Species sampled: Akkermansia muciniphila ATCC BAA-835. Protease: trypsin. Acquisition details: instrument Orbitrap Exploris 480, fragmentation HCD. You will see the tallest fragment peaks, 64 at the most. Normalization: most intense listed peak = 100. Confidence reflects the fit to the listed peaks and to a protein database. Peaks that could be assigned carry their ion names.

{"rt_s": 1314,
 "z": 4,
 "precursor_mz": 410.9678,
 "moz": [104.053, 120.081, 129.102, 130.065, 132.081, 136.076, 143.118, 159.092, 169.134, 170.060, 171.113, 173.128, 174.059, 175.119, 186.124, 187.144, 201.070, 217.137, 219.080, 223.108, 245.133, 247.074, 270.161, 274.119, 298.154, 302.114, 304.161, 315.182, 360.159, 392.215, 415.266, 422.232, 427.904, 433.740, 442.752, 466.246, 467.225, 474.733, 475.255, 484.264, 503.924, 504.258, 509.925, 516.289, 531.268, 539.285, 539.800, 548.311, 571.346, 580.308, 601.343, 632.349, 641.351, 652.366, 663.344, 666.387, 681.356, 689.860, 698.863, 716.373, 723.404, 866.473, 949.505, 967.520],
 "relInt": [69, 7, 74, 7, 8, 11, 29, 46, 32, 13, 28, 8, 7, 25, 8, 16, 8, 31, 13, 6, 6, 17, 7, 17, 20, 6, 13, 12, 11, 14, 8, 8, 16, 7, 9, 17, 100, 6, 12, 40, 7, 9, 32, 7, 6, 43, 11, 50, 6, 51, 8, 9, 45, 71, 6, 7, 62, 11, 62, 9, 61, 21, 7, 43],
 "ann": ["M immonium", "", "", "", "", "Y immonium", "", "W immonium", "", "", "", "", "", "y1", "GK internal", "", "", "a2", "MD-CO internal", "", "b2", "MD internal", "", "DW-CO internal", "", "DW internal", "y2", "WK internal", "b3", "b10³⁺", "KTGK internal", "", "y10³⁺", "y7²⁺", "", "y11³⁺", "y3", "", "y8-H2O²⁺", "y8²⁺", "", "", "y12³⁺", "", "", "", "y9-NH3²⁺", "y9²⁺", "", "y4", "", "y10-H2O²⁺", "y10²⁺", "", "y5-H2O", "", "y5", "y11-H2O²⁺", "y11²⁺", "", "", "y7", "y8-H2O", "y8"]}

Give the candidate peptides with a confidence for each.
IMDWKTGKTIYER - very strong, 99%